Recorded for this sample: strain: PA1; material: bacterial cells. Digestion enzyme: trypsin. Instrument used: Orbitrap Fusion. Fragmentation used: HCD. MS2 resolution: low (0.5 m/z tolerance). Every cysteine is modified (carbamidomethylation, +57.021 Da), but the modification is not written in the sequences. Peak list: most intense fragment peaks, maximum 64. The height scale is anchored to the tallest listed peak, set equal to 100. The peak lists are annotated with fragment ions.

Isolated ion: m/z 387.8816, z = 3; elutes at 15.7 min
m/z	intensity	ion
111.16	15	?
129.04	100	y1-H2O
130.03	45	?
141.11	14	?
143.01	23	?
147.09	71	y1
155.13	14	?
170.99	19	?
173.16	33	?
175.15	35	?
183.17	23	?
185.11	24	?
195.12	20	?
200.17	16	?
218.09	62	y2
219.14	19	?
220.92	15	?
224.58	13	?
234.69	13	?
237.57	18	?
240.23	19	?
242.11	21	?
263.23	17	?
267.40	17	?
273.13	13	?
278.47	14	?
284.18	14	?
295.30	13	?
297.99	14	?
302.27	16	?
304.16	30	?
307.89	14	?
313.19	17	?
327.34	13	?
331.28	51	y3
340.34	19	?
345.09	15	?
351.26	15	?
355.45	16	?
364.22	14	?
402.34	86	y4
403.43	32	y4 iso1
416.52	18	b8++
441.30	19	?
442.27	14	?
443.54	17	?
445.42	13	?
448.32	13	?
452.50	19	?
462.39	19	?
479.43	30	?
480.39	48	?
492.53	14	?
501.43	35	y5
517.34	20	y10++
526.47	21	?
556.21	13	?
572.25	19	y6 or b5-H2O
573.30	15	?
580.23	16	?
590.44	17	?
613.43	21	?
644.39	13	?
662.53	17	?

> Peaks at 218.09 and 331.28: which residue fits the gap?
A difference of 113.19 is observed; it matches leucine or isoleucine (L/I), residue mass 113.08.

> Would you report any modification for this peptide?
Yes; oxidation on M2.

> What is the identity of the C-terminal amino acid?
That is lysine (K).

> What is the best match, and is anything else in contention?
  KM(ox)GEQAVALAK 0.99

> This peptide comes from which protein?
propionyl-CoA carboxylase (KEC54_16665, A0AAX3W9I0), residues 254 to 264; the same sequence is also encoded elsewhere (other genes: 1).